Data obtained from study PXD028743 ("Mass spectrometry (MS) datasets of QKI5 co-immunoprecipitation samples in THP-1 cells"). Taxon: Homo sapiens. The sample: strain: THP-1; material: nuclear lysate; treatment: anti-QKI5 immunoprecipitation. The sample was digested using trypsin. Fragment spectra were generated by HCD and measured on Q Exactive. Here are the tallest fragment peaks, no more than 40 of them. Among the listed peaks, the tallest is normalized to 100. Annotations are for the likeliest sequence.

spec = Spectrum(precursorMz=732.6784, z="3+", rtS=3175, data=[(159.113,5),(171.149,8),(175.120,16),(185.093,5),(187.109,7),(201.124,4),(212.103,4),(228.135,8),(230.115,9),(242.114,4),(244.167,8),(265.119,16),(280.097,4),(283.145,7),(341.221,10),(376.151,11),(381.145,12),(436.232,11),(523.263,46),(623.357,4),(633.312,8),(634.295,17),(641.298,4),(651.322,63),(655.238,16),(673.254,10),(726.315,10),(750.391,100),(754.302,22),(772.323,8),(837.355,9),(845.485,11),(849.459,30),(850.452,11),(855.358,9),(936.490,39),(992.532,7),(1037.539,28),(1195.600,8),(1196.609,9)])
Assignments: 175.120 y1 +R, 436.232 y3 +FN, 523.263 y4 +S, 651.322 y5 +Q, 750.391 y6 +V, 849.459 y7 +V, 936.490 y8 +S, 1037.539 y9 +T, 1195.600 y11 +GT, 673.254 b5, 772.323 b6 +V, 633.312 y5-18, 634.295 y5-17, 376.151 b3-18, 655.238 b5-18, 754.302 b6-18, 855.358 b7-18, 265.119 a2, 159.113 SV-28 internal, 187.109 SV internal, 201.124 VT internal, 212.103 TQ-18 internal, 228.135 VQ internal, 230.115 TQ internal, 280.097 C(triox)K internal, 381.145 TC(triox)K internal, 1196.609 y11 isotope
Call: EYTC(triox)KVTQGTTSVVQSFNR (70%)